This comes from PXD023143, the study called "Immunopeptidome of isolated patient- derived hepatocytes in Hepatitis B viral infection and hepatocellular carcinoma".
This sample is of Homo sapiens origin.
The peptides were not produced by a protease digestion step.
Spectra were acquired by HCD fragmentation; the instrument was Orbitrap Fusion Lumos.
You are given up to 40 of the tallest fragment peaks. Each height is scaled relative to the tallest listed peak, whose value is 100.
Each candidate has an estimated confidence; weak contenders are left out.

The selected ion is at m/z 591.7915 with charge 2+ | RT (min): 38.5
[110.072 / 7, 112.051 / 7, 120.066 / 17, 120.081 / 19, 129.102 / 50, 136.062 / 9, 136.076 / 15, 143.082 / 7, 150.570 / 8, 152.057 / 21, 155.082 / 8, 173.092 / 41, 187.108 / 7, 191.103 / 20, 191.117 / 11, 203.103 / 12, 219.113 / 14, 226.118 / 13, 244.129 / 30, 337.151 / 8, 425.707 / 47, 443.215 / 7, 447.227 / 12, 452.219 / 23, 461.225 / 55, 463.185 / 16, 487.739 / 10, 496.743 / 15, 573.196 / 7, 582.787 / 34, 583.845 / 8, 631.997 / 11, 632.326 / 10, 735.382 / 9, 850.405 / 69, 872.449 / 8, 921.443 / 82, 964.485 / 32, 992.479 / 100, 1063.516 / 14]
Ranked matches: {"SVRGTSFDAAAT": "99%"}
Mods: none | Chemical formula: C49H79N15O19 | Monoisotopic mass: 1181.5677 Da | Precursor error: +0.7 ppm | Share of listed intensity explained: 71% | Organism: Homo sapiens | Measured neutral mass: 1181.568 Da
Labelled peaks: y1 = 120.066 | y2 = 191.103 | b2 = 187.108 | b7 = 735.382 | b8 = 850.405 | b8²⁺ = 425.707 | b9 = 921.443 | b9²⁺ = 461.225 | b10 = 992.479 | b10²⁺ = 496.743 | b11 = 1063.516 | y2-H2O = 173.092 | y3-H2O = 244.129 | b9-H2O²⁺ = 452.219 | b10-H2O²⁺ = 487.739 | a10 = 964.485 | p-H2O²⁺ = 582.787 | int AA = 143.082 | imm(F) = 120.081